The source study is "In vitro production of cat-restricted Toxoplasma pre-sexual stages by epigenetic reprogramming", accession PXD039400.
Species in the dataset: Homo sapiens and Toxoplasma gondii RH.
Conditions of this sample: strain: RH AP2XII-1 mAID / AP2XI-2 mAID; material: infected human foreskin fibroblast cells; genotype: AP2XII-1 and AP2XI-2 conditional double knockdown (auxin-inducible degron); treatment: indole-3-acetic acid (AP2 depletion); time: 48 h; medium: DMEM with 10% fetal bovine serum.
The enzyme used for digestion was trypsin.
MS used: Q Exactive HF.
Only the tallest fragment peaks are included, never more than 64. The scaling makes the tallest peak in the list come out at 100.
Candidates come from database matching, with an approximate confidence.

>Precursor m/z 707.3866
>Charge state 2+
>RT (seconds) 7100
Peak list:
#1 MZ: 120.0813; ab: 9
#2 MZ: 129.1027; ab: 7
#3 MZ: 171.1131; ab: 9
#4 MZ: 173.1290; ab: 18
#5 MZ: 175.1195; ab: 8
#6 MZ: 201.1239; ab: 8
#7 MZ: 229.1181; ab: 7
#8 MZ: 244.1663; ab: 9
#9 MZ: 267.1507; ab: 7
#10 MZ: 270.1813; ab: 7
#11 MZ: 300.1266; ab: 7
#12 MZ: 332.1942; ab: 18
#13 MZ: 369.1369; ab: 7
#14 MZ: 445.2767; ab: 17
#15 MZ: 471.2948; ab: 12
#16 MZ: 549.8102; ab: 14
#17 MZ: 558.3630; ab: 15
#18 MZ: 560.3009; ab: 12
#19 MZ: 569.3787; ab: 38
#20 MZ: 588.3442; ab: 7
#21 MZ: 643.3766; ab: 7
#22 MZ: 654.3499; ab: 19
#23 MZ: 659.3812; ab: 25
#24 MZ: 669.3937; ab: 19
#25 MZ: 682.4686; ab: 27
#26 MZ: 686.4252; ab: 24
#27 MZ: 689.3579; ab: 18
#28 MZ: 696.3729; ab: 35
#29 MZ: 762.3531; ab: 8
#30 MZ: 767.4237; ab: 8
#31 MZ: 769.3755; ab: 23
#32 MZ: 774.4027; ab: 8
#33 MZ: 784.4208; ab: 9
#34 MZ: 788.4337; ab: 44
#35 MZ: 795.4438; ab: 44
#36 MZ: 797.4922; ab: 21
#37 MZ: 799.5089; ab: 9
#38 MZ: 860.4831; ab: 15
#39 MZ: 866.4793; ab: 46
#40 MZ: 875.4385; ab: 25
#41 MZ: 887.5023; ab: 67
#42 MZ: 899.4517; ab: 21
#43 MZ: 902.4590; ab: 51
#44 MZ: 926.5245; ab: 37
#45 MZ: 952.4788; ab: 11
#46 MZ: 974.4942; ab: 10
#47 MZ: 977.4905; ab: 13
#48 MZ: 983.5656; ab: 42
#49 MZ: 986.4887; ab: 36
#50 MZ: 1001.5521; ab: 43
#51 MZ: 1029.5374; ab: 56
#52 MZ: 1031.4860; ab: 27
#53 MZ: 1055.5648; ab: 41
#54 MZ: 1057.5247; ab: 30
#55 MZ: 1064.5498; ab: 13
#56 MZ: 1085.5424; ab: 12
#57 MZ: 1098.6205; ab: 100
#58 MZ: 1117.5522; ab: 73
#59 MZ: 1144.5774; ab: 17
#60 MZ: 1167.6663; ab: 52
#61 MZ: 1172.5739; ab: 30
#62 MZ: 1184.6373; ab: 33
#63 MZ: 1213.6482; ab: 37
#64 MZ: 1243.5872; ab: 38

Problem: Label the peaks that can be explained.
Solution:
* 1098.6205 = y_11+
* 983.5656 = y_10-H2O+
* 1213.6482 = y_12+
* 686.4252 = y_7+
* 654.3499 = internal PDSIQL
* 669.3937 = y_7-NH3+
* 173.1290 = a_2+
* 332.1942 = y_4+
* 445.2767 = y_5+
* 558.3630 = y_6+
* 549.8102 = y_11++
* 952.4788 = b_9-NH3+
* 799.5089 = y_8+
* 201.1239 = b_2+
* 129.1027 = y_1-H2O+

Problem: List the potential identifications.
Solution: SIDPDSIQLIGAGK
Confidence in the match: almost certain, 99%